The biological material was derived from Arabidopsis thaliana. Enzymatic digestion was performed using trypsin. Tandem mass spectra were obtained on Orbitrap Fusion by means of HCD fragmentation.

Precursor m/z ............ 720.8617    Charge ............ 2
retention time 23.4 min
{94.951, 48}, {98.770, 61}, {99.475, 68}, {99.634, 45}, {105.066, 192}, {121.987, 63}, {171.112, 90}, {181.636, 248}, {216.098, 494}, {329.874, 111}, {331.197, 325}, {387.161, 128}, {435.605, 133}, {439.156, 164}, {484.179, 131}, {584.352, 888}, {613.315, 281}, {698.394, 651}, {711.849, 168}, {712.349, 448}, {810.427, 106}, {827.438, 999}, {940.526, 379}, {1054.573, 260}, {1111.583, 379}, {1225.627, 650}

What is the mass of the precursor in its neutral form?
Applying (m/z − 1.00728) × 2 yields 1439.709 Da.

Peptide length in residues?
13 residues in total.

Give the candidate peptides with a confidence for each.
SQNGNIENPRPSK, confident, 99%

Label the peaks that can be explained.
216.098 b(2), 331.197 y(3), 387.161 b(4), 484.179 b(5)-17, 584.352 y(5), 613.315 y(11)(2+), 698.394 y(6), 712.349 parent-17(2+), 827.438 y(7), 940.526 y(8), 1054.573 y(9), 1111.583 y(10), 1225.627 y(11)

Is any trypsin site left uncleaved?
Zero missed sites.

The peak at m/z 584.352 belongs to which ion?
Assignment for m/z 584.352: y(5), i.e. the last 5 residues (PRPSK), charge 1+.

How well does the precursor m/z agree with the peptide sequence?
The expected m/z is 720.8631, making the error -2.0 ppm.

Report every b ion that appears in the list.
b2 and b4.